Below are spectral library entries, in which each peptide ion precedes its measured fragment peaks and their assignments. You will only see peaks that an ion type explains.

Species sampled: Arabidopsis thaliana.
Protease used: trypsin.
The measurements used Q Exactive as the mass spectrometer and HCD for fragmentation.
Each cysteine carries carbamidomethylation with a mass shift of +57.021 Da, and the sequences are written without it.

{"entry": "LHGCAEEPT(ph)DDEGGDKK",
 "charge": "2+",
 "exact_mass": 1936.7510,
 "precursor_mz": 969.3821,
 "peak_list": [[223.1548, 3, "a2"], [251.1504, 22, "b2"], [275.2077, 11, "y2"], [308.1710, 3, "b3"], [468.2009, 4, "b4"], [504.2752, 4, "y5"], [539.2385, 3, "b5"], [633.3197, 7, "y6"], [668.2814, 7, "b6"], [748.3486, 7, "y7"], [797.3259, 17, "b7"], [844.3088, 3, "y15²⁺"], [863.3734, 4, "y8"], [863.8542, 8, "y16-H3PO4²⁺"], [912.8371, 4, "y16²⁺"], [920.3942, 100, "parent-H3PO4²⁺"], [960.3804, 11, "parent-H2O²⁺"], [1043.4646, 17, "y10-H3PO4"], [1141.4379, 7, "y10"], [1172.5023, 3, "y11-H3PO4"], [1301.5444, 3, "y12-H3PO4"], [1305.4426, 3, "b11"], [1372.5806, 3, "y13-H3PO4"], [1434.4828, 3, "b12"], [1565.5771, 3, "b15-H3PO4"], [1589.6384, 13, "y15-H3PO4"], [1663.5509, 4, "b15"], [1687.6083, 6, "y15"]]}
Probability correct: 0.99